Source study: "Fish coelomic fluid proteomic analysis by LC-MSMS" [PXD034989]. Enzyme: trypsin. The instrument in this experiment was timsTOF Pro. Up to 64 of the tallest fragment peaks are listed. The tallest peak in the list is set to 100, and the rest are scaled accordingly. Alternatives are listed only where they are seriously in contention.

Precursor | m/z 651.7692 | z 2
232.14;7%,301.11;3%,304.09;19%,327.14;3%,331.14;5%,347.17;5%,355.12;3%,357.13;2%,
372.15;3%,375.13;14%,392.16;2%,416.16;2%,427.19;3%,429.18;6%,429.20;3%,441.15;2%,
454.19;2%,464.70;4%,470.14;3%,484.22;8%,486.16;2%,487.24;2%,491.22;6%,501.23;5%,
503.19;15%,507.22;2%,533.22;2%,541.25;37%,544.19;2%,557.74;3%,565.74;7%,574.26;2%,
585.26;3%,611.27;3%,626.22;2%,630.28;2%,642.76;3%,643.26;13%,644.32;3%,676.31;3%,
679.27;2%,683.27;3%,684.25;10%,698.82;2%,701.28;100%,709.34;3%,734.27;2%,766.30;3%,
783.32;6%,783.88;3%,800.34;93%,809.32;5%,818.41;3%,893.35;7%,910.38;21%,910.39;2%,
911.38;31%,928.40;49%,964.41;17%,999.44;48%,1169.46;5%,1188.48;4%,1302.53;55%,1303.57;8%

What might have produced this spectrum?
DGMAQVC[Carbamidomethyl]GHDGR
Match probability: 0.99

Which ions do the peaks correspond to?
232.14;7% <y2>,301.11;3% <?>,304.09;19% <b3>,327.14;3% <?>,331.14;5% <internal MAQ>,347.17;5% <y3>,355.12;3% <internal C[Carbamidomethyl]GH>,357.13;2% <?>,
372.15;3% <?>,375.13;14% <b4>,392.16;2% <y7-NH3++>,416.16;2% <?>,427.19;3% <?>,429.18;6% <?>,429.20;3% <?>,441.15;2% <?>,
454.19;2% <?>,464.70;4% <y8++>,470.14;3% <?>,484.22;8% <y4>,486.16;2% <b5-NH3>,487.24;2% <?>,491.22;6% <y9-H2O++>,501.23;5% <?>,
503.19;15% <b5>,507.22;2% <?>,533.22;2% <?>,541.25;37% <y5>,544.19;2% <?>,557.74;3% <?>,565.74;7% <y10++>,574.26;2% <?>,
585.26;3% <?>,611.27;3% <?>,626.22;2% <?>,630.28;2% <?>,642.76;3% <parent-H2O++>,643.26;13% <parent-NH3++>,644.32;3% <?>,676.31;3% <?>,
679.27;2% <?>,683.27;3% <y6-H2O>,684.25;10% <y6-NH3>,698.82;2% <?>,701.28;100% <y6>,709.34;3% <?>,734.27;2% <?>,766.30;3% <?>,
783.32;6% <y7-NH3>,783.88;3% <?>,800.34;93% <y7>,809.32;5% <?>,818.41;3% <?>,893.35;7% <?>,910.38;21% <?>,910.39;2% <y8-H2O>,
911.38;31% <y8-NH3>,928.40;49% <y8>,964.41;17% <?>,999.44;48% <y9>,1169.46;5% <?>,1188.48;4% <?>,1302.53;55% <parent>,1303.57;8% <?>